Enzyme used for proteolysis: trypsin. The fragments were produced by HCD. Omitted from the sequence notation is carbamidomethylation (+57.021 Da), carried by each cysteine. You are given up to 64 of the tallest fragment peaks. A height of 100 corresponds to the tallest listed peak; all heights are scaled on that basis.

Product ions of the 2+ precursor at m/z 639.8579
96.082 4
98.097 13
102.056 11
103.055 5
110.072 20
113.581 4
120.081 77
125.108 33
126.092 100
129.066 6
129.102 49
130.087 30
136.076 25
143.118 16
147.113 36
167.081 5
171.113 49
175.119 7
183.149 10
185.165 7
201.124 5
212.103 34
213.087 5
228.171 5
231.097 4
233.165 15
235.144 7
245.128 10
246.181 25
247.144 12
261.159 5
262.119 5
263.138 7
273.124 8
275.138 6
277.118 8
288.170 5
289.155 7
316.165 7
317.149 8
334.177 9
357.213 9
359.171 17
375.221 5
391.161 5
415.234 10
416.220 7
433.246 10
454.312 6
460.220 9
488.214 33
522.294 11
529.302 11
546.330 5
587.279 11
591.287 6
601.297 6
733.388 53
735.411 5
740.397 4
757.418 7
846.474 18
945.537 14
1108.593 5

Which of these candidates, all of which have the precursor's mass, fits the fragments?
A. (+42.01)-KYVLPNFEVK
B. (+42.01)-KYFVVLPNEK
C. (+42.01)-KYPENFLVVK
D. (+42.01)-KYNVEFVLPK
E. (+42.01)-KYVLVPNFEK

Choice A ((+42.01)-KYVLPNFEVK). Matches (b and y ions) = 13 for A, 5 for B, 6 for C, 5 for D and 9 for E.

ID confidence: firm, 99%
Assigned peaks: y1 (147.113); y2 (246.181); y3 (375.221); y4 (522.294); y6 (733.388); y7 (846.474); y8 (945.537); y9 (1108.593); b1 (171.113); b2 (334.177); b3 (433.246); b4 (546.330); b6 (757.418); y1-H2O (129.102); y1-NH3 (130.087); y2-H2O (228.171); y3-H2O (357.213); b2-H2O (316.165); b2-NH3 (317.149); b3-H2O (415.234); b3-NH3 (416.220); b4-NH3 (529.302); b6-NH3 (740.397); a1 (143.118); internal PN (212.103); internal YV-CO (235.144); internal NF (262.119); internal YV (263.138); internal FE (277.118); internal PNF (359.171); internal NFE (391.161); internal PNFE (488.214); internal PNFEV (587.279); imm. E (102.056); imm. F (120.081); imm. Y (136.076)